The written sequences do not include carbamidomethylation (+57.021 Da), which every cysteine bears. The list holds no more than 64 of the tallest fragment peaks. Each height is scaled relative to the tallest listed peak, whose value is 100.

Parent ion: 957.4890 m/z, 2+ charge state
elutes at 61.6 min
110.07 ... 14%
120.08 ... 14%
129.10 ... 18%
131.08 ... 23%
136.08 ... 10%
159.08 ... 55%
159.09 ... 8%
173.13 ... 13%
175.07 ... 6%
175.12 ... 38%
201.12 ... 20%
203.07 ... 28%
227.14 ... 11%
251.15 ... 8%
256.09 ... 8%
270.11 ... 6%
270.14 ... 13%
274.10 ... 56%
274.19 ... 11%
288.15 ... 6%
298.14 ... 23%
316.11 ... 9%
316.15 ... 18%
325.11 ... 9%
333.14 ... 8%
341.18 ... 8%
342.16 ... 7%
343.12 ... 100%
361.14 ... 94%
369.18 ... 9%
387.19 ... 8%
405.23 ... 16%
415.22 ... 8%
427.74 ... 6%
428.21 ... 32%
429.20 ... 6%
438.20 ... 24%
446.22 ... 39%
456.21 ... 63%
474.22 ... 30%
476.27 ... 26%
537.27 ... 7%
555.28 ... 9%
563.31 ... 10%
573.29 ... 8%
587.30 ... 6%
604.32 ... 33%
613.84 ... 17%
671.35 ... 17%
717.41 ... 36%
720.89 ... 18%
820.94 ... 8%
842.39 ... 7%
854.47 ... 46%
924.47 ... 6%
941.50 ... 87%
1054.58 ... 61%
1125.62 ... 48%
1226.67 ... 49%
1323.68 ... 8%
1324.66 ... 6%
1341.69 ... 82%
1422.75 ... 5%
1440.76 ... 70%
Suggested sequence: SADSIVDTALSHLQAMVR
Reliability: 0.99
Modifications: none | Molecular formula: C80H136N24O28S | Error: -2.2 ppm | Explained intensity: 87% | Precursor neutral mass: 1912.963 Da | Stretches of unproven order: S1-A2
Assigned peaks: [(110.07, "immonium H"), (131.08, "a2"), (159.08, "b2"), (173.13, "int SI-CO"), (175.07, "int DS-CO"), (175.12, "y1"), (201.12, "int SI"), (203.07, "int DS"), (251.15, "int HL"), (256.09, "b3-H2O"), (274.10, "b3"), (274.19, "y2"), (298.14, "int DSI-H2O"), (316.15, "int DSI"), (333.14, "a4"), (343.12, "b4-H2O"), (361.14, "b4"), (387.19, "int ADSI"), (405.23, "y3"), (415.22, "int DSIV"), (446.22, "a5"), (456.21, "b5-H2O"), (474.22, "b5"), (476.27, "y4"), (555.28, "b6-H2O"), (563.31, "y10++"), (573.29, "b6"), (587.30, "y5-NH3"), (604.32, "y5"), (613.84, "y11++"), (671.35, "y12++"), (717.41, "y6"), (720.89, "y13++"), (820.94, "y15++"), (842.39, "b9-H2O"), (854.47, "y7"), (924.47, "y8-NH3"), (941.50, "y8"), (1054.58, "y9"), (1125.62, "y10"), (1226.67, "y11"), (1323.68, "y12-H2O"), (1324.66, "y12-NH3"), (1341.69, "y12"), (1422.75, "y13-H2O"), (1440.76, "y13")]

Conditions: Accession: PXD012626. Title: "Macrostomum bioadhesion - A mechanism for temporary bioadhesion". Taxonomy: Macrostomum lignano. The sample: strain: DV1. The enzyme used for digestion was trypsin. The peptide ions were fragmented by HCD; the mass spectrometer was Q Exactive.